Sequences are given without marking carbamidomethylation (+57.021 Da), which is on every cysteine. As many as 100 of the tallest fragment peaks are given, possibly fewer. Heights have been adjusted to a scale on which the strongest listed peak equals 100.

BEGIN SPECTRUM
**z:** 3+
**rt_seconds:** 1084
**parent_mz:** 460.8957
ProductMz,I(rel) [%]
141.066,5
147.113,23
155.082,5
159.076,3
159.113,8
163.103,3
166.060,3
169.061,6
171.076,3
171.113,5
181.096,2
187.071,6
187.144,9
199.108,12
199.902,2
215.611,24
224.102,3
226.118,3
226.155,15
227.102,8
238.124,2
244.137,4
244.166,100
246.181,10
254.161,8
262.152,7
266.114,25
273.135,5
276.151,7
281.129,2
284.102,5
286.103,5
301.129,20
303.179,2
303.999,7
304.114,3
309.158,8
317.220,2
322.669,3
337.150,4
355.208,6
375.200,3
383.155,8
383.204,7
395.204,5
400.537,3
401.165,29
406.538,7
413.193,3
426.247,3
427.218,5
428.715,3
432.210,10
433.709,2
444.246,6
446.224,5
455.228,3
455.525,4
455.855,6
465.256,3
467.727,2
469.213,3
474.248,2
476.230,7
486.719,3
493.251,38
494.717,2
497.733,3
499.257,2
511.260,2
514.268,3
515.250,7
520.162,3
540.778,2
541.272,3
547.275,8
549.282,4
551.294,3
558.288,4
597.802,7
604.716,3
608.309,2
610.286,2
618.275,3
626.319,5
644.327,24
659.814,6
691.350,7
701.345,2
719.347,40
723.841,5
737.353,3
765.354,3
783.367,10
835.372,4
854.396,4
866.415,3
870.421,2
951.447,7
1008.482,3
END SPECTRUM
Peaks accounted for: [(147.11, "y1"), (155.08, "internal-GP"), (159.08, "a2"), (169.06, "b2-18"), (171.11, "internal-PT-28"), (181.10, "internal-PT-18"), (187.07, "b2"), (199.11, "internal-PT"), (226.12, "internal-GPA"), (226.16, "y2-18"), (227.10, "internal-PE"), (244.17, "y2"), (254.16, "internal-RP"), (266.11, "b3-18"), (286.10, "internal-TSD-18"), (304.11, "internal-TSD"), (322.67, "y6^2+"), (337.15, "b4-18"), (383.20, "internal-RPE"), (401.17, "internal-PTSD"), (446.22, "y4"), (455.23, "precursor-17^3+"), (493.25, "b5-18"), (511.26, "b5"), (540.78, "y10-17^2+"), (547.28, "y5"), (549.28, "y10^2+"), (551.29, "internal-PARPE"), (597.80, "y11^2+"), (608.31, "b6"), (626.32, "y12^2+"), (644.33, "y6"), (719.35, "b7-18"), (737.35, "b7"), (870.42, "y8")]
Peptide: EGPARPEPTSDPK, probability 0.99
Modifications: none; Calculated mass: 1379.6681 Da; Precursor error: -2.1 ppm; Backbone bonds with an ion: 10 of 12; Protein's organism: Bos taurus; Stretches of unproven order: A4-R5, S10-D11

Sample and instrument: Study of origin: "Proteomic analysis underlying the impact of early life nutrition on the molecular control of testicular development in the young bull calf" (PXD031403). Species of origin: Bos taurus. Recorded for this sample: material: testes parenchyma. Proteins were cut into peptides with trypsin. Peptides were fragmented with HCD and the spectra were recorded on Q Exactive.